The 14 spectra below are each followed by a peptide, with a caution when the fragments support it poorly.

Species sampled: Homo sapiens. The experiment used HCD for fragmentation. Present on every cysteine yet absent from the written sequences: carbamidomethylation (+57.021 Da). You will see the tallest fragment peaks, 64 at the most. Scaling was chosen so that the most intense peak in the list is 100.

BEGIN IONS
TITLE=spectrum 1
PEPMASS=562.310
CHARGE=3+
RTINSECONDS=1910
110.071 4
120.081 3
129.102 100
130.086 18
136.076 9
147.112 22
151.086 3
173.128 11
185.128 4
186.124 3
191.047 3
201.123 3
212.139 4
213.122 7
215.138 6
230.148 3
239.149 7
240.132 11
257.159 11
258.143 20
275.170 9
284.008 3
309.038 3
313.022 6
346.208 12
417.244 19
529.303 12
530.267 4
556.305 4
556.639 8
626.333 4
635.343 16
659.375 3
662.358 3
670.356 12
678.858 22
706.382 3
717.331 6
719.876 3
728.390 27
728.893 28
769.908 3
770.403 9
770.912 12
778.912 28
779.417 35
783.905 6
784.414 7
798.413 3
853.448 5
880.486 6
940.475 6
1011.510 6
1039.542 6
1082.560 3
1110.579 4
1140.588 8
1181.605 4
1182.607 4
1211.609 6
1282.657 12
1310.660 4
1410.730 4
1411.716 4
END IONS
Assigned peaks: y1-H2O = 129.102, y1-NH3 = 130.086, y1 = 147.112, internal TV-CO = 173.128, internal TV = 201.123, b2-H2O = 212.139, b2-NH3 = 213.122, b2 = 230.148, b5²⁺ = 257.159, y2-NH3 = 258.143, y2 = 275.170, y3 = 346.208, y4 = 417.244, y9²⁺ = 529.303, p-H2O³⁺ = 556.305, p-NH3³⁺ = 556.639, b11-NH3²⁺ = 626.333, y11²⁺ = 635.343, y6 = 659.375, b12²⁺ = 670.356, y12²⁺ = 678.858, y13-NH3²⁺ = 719.876, y13²⁺ = 728.390, y13²⁺ isotope = 728.893, b14²⁺ = 769.908, y7-H2O = 770.403, y14²⁺ = 778.912, y14²⁺ isotope = 779.417, b8-NH3 = 880.486
Candidate: KTVSPDRLELEAAQK (secure, 99%)
Modified residues: none | Matched intensity: 71% | Backbone bonds with an ion: 11 of 14 | Protein's organism: Homo sapiens

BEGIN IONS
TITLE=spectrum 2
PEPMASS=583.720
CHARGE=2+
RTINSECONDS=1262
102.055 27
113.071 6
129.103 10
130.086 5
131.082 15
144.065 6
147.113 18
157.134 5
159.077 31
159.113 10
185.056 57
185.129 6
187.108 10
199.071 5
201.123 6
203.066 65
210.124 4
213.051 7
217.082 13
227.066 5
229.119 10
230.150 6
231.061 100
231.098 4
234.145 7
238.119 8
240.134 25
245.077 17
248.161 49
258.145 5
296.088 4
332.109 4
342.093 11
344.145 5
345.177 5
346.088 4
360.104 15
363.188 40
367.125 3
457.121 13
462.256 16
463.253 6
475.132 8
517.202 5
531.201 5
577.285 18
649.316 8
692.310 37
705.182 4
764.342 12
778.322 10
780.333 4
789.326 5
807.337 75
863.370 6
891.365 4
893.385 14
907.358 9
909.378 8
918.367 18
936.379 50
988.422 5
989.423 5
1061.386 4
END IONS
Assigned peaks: immonium E = 102.055, y1-H2O = 129.103, y1-NH3 = 130.086, y1 = 147.113, internal DT-H2O = 199.071, a2 = 203.066, b2-H2O = 213.051, internal DT = 217.082, internal DE-H2O = 227.066, y2-H2O = 230.150, b2 = 231.061, internal DE = 245.077, y2 = 248.161, a3 = 332.109, b3-H2O = 342.093, y3-H2O = 345.177, internal DDD = 346.088, b3 = 360.104, y3 = 363.188, b4-H2O = 457.121, y4 = 462.256, b4 = 475.132, y9-H2O²⁺ = 517.202, y5 = 577.285, y6 = 692.310, b6 = 705.182, y7-H2O = 789.326, y7 = 807.337, y8-H2O = 918.367, y8 = 936.379
Candidate: DDEDDDVDTK (secure, 99%)
Modified residues: none | Matched intensity: 67% | Backbone bonds with an ion: 8 of 9 | Protein's organism: Homo sapiens

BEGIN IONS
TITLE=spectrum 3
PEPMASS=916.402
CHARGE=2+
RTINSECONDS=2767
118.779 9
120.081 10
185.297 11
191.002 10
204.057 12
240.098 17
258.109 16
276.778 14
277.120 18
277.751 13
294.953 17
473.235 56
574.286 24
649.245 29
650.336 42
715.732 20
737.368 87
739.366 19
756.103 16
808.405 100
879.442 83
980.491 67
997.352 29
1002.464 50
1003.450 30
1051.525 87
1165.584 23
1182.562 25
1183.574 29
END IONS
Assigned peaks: immonium F = 120.081, internal EQ-H2O = 240.098, internal EQ = 258.109, internal FE = 277.120, b5 = 649.245, y6 = 650.336, y7 = 737.368, y8 = 808.405, y9 = 879.442, y10 = 980.491, y11 = 1051.525, y12 = 1182.562, y12 isotope = 1183.574
Candidate: DFEQEMATAASSSSLEK isolated at M+1 (probable, 85%) / anything else (outside chance, 15%)
Modified residues: none | Matched intensity: 63% | Backbone bonds with an ion: 7 of 16

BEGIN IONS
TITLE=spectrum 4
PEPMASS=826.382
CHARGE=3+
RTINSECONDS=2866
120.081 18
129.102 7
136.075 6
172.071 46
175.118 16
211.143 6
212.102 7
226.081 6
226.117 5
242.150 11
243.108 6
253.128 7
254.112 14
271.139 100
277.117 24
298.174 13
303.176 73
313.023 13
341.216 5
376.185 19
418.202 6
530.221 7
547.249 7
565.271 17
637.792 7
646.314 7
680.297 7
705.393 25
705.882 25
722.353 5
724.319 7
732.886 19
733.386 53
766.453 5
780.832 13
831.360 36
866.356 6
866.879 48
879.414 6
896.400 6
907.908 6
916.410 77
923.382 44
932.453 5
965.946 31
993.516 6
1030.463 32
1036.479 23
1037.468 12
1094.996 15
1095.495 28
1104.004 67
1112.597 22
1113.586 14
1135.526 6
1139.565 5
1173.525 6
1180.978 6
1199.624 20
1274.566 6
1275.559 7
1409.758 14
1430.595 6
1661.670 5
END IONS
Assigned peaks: immonium F = 120.081, b2 = 172.071, y1 = 175.118, b3-H2O = 253.128, b3-NH3 = 254.112, b3 = 271.139, internal FE = 277.117, y2 = 303.176, internal VFE = 376.185, b4 = 418.202, b5-NH3 = 530.221, b5 = 547.249, y4 = 565.271, y11²⁺ = 637.792, b6 = 646.314, y5 = 680.297, y14²⁺ = 780.832, y15²⁺ = 831.360, y7 = 866.356, y16²⁺ = 866.879, y17-NH3²⁺ = 907.908, y17²⁺ = 916.410, y8 = 923.382, y18²⁺ = 965.946, b20²⁺ = 1030.463, y9 = 1036.479, y20-H2O²⁺ = 1094.996, y20-NH3²⁺ = 1095.495, y20²⁺ = 1104.004, y10 = 1173.525, y11 = 1274.566, y11 isotope = 1275.559
Candidate: NGVFEVVATNGDTHLGGEDFDQR (secure, 99%)
Modified residues: none | Matched intensity: 70% | Backbone bonds with an ion: 18 of 22 | Protein's organism: Homo sapiens

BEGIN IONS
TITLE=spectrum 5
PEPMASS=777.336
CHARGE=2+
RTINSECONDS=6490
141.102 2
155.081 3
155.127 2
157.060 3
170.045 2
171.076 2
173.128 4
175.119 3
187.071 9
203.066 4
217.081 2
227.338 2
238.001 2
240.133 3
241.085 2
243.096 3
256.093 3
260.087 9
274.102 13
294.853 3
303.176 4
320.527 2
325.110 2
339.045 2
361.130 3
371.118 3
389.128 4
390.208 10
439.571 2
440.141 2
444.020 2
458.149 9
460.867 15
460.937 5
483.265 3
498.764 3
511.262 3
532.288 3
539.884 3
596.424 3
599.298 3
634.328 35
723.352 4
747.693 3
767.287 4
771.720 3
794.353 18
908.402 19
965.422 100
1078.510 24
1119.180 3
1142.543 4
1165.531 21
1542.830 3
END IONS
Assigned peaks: y1 = 175.119, internal GE = 187.071, b2 = 203.066, internal ES = 217.081, internal GES-H2O = 256.093, b3 = 260.087, internal GES = 274.102, y2 = 303.176, b4-H2O = 371.118, b4 = 389.128, y3 = 390.208, b5-H2O = 458.149, y5 = 634.328, y6 = 794.353, y7 = 908.402, y8 = 965.422, y9 = 1078.510, y10 = 1165.531
Candidate: SDGESIGNCPFSQR (secure, 99%)
Modified residues: only the fixed ones | Matched intensity: 72% | Backbone bonds with an ion: 11 of 13 | Protein's organism: Homo sapiens

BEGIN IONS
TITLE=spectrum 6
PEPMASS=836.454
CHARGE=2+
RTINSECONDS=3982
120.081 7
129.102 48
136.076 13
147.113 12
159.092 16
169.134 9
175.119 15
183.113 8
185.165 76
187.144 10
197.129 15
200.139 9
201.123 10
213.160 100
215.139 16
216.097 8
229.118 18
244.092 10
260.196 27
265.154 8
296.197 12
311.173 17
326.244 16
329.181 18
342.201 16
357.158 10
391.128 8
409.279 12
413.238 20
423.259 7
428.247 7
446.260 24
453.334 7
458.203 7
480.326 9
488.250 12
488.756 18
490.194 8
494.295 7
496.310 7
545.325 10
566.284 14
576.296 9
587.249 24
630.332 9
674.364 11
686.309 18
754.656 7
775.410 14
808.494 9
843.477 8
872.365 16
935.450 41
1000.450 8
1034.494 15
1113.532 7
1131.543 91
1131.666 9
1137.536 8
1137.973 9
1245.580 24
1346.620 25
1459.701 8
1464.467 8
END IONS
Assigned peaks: a2 = 185.165, b2 = 213.160, y2 = 260.196, internal NPV = 311.173, b3 = 326.244, internal LTN = 329.181, internal PVC = 357.158, internal CTE = 391.128, b4-H2O = 409.279, y4-H2O = 428.247, y4 = 446.260, internal PVCT = 458.203, internal VCTE = 490.194, y5 = 545.325, y10²⁺ = 566.284, internal PVCTE = 587.249, y6 = 674.364, y7 = 775.410, y8 = 935.450
Candidate: IVLTNPVCTEVGEKI (secure, 99%)
Modified residues: only the fixed ones | Matched intensity: 41% | Backbone bonds with an ion: 9 of 14

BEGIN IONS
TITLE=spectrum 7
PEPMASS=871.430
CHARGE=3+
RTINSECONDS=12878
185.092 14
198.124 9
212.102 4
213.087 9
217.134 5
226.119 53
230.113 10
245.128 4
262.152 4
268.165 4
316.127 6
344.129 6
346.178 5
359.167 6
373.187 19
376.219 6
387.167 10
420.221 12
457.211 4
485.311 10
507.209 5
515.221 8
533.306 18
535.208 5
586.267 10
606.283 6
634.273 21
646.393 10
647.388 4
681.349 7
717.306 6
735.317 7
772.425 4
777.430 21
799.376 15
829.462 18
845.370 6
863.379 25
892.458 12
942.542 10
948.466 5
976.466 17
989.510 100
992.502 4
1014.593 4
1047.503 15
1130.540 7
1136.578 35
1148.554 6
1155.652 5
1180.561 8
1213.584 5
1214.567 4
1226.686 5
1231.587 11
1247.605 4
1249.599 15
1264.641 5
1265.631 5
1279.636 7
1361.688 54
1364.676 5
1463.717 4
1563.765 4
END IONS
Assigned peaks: y2-NH3 = 245.128, y2 = 262.152, internal PDM = 344.129, internal PQF = 373.187, y4 = 420.221, internal PDMI = 457.211, y5 = 533.306, y6 = 646.393, y12²⁺ = 681.349, y7 = 777.430, y8 = 892.458, y9 = 989.510, y10 = 1136.578, y11-NH3 = 1247.605, y11 = 1264.641, y12 = 1361.688
Candidate: [Acetyl]-HNGWVTQIATTPQFPDMILSASR (probable, 90%)
Modified residues: acetylation on the N-terminus | Matched intensity: 42% | Backbone bonds with an ion: 10 of 22 | Protein's organism: Homo sapiens

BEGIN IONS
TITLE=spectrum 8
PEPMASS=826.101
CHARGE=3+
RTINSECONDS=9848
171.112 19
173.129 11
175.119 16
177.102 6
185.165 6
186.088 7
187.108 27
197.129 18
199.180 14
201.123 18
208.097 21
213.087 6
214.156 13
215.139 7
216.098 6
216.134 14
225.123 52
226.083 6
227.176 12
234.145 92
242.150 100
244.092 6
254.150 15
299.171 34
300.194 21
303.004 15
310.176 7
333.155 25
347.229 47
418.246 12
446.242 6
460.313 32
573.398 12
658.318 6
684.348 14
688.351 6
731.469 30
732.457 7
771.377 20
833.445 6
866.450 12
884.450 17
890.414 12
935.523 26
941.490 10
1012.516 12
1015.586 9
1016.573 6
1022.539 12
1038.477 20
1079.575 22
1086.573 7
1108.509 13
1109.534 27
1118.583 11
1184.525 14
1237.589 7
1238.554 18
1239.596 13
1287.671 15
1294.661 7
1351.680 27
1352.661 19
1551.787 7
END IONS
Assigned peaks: internal LG = 171.112, internal SL-CO = 173.129, internal QG = 186.088, internal LT-H2O = 197.129, internal LL-CO = 199.180, internal SL = 201.123, a2 = 214.156, internal LT = 215.139, internal GGT = 216.098, y2-H2O = 216.134, b2-NH3 = 225.123, internal LL = 227.176, y2 = 234.145, b2 = 242.150, b3 = 299.171, internal QGF = 333.155, y3 = 347.229, a4 = 418.246, b4 = 446.242, y4 = 460.313, y5 = 573.398, y7 = 731.469, b16²⁺ = 771.377, y9 = 935.523, b9 = 1012.516, y10 = 1022.539, y11 = 1079.575, y14 = 1294.661, y15 = 1351.680, y17 = 1551.787
Candidate: LQGFQLTHSLGGGTGSGM[Oxidation]GTLLLSK (uncertain, 50%) / LQGFQLTHSLGGGTGSGM[Oxidation]GTLLISK (uncertain, 50%)

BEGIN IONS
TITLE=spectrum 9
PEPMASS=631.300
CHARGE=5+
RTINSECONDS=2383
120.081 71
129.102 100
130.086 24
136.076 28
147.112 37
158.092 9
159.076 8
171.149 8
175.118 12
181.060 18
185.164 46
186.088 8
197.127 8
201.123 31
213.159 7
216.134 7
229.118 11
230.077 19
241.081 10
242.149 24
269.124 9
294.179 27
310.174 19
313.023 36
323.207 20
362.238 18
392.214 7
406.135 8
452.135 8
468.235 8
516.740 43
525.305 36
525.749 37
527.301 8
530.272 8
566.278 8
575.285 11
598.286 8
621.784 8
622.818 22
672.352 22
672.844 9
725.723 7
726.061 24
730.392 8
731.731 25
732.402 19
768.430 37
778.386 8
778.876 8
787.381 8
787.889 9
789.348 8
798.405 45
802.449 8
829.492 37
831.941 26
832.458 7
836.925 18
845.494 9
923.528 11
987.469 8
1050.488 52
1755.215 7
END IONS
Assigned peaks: immonium F = 120.081, y1-H2O = 129.102, y1-NH3 = 130.086, immonium Y = 136.076, y1 = 147.112, internal PPK = 323.207, y3 = 362.238, y4 = 525.305, y10²⁺ = 622.818, y11²⁺ = 672.352, y19³⁺ = 731.731, y13-H2O²⁺ = 778.386, y13-NH3²⁺ = 778.876, y13²⁺ = 787.381, y13²⁺ isotope = 787.889, y14²⁺ = 836.925, y8 = 987.469
Candidate: [Acetyl]-GDEEENDEPPKVVVTEVKEEDAFYSKK (probable, 90%)
Modified residues: acetylation on the N-terminus | Matched intensity: 37% | Backbone bonds with an ion: 9 of 26 | Protein's organism: Homo sapiens

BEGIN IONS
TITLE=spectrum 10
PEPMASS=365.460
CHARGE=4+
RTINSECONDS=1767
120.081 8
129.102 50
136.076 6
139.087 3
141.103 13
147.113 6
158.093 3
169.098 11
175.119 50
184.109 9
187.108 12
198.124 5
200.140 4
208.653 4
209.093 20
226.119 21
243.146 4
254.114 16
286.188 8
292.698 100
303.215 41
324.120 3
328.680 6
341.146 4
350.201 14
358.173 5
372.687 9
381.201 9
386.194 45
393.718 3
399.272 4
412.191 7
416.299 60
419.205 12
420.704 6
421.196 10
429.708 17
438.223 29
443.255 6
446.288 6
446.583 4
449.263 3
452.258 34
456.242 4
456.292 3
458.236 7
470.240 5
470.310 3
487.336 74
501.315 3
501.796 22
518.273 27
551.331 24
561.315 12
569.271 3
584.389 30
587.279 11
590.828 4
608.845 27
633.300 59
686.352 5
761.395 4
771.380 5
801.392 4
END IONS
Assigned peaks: immonium F = 120.081, internal PA-CO = 141.103, y1-NH3 = 158.093, internal PA = 169.098, y1 = 175.119, y3-NH3²⁺ = 200.140, y3²⁺ = 208.653, b2-NH3 = 226.119, b2 = 243.146, y2-NH3 = 286.188, y5²⁺ = 292.698, y2 = 303.215, b3-NH3 = 341.146, b3 = 358.173, y3-NH3 = 399.272, y3 = 416.299, internal FRD = 419.205, b7-NH3²⁺ = 429.708, b7²⁺ = 438.223, y4-NH3 = 470.310, y4 = 487.336, y8²⁺ = 501.796, internal DVFR = 518.273, y9²⁺ = 551.331, y5 = 584.389, b5-NH3 = 587.279, y10²⁺ = 608.845
Candidate: NKDVFRDPALKR (secure, 98%)
Modified residues: none | Matched intensity: 60% | Backbone bonds with an ion: 8 of 11 | Protein's organism: Homo sapiens

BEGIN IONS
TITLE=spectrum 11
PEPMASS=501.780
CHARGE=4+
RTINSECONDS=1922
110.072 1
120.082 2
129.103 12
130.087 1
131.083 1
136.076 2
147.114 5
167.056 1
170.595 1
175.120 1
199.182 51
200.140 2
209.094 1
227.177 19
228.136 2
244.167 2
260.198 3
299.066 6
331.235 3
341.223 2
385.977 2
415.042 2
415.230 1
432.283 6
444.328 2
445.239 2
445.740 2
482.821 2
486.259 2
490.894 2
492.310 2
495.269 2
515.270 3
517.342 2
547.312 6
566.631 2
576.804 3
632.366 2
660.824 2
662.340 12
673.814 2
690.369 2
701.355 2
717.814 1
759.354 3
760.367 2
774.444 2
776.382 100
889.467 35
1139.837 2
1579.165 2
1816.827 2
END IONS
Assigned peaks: y1-H2O = 129.103, y1-NH3 = 130.087, immonium Y = 136.076, y1 = 147.114, internal LI-CO = 199.182, internal LN-CO = 200.140, internal LI = 227.177, internal LN = 228.136, y2 = 260.198, y3 = 331.235, internal ILN = 341.223, y4 = 432.283, y8²⁺ = 445.239, y5 = 547.312, y6 = 662.340, y7-NH3 = 759.354, y7 = 776.382, y8 = 889.467
Candidate: [Carbamyl]-GQKLIYAGKILNDDTALK (probable, 90%)
Modified residues: carbamylation on the N-terminus | Matched intensity: 80% | Backbone bonds with an ion: 8 of 17 | Protein's organism: Homo sapiens

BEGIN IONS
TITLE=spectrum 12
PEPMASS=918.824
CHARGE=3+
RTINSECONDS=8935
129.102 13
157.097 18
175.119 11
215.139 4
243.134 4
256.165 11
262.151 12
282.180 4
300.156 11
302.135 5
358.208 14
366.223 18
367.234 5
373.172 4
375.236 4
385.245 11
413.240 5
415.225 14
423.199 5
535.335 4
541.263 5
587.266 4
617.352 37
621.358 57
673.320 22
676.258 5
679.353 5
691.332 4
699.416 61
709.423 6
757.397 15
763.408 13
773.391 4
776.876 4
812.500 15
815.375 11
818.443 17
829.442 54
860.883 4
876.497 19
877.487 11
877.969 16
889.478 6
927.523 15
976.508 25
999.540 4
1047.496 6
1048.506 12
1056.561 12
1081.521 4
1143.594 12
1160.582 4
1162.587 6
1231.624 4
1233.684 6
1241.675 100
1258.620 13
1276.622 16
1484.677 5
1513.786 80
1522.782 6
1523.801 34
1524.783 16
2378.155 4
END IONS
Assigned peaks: y1 = 175.119, internal GVV = 256.165, y2 = 262.151, internal VDS = 302.135, y3-NH3 = 358.208, y3 = 375.236, y12²⁺ = 679.353, y6 = 699.416, y14²⁺ = 757.397, y7 = 812.500, y8 = 927.523, y9 = 1056.561, y10 = 1143.594, y11 = 1258.620, y14 = 1513.786
Candidate: LIPEYLNFIHGVVDSEDLPLNISR isolated at M+1 (probable, 90%)
Modified residues: none | Matched intensity: 30% | Backbone bonds with an ion: 11 of 23 | Protein's organism: Homo sapiens

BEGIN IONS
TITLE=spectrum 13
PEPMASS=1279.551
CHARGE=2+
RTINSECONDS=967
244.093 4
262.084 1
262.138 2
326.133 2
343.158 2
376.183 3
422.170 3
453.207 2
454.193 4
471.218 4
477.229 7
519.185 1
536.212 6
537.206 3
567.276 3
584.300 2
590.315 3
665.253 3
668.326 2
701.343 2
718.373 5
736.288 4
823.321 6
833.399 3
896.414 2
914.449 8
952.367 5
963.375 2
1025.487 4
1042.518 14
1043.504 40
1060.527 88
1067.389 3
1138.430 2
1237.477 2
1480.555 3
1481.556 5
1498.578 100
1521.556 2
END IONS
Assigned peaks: internal NE = 244.093, internal TC = 262.084, y2 = 262.138, internal NEV = 343.158, y3 = 422.170, internal VTEF = 477.229, y4-NH3 = 519.185, y4 = 536.212, b5-H2O = 567.276, y5 = 665.253, y6 = 736.288, y7 = 823.321, y8 = 952.367, b9-H2O = 1042.518, b9-NH3 = 1043.504, b9 = 1060.527, y9 = 1067.389, y10 = 1138.430, y13-H2O = 1480.555, y13-NH3 = 1481.556, y13 = 1498.578
Candidate: [Acetyl]-VNEVTEFAKTCVADESAENCDK (probable, 90%) / VNEVTEFAK[Acetyl]TCVADESAENCDK (outside chance, 5%)
Modified residues: acetylation on the N-terminus | Matched intensity: 85% | Backbone bonds with an ion: 10 of 21 | Protein's organism: Homo sapiens

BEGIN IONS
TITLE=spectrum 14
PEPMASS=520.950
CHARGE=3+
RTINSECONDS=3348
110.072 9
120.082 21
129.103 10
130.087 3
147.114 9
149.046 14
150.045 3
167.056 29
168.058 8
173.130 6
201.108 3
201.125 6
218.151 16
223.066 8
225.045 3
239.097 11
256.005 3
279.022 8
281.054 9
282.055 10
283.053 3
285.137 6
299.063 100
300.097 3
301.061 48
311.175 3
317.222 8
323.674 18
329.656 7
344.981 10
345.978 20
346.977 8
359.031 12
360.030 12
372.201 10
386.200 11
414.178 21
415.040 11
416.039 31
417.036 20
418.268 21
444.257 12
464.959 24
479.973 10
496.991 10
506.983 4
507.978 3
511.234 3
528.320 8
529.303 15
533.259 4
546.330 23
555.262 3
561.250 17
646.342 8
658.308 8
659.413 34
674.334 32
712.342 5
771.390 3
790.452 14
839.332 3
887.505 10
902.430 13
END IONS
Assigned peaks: immonium H = 110.072, immonium F = 120.082, y1-H2O = 129.103, y1-NH3 = 130.087, y1 = 147.114, y2-NH3 = 201.125, y2 = 218.151, y3 = 317.222, b6²⁺ = 386.200, b3 = 414.178, y4 = 418.268, y8²⁺ = 444.257, y5-H2O = 528.320, y5-NH3 = 529.303, y5 = 546.330, b4 = 561.250, a5 = 646.342, y6 = 659.413, b5 = 674.334, b6 = 771.390, y7 = 790.452, y8 = 887.505, b7 = 902.430
Candidate: FEHFLPMLQTVAK (secure, 99%)
Modified residues: none | Matched intensity: 39% | Backbone bonds with an ion: 10 of 12 | Protein's organism: Homo sapiens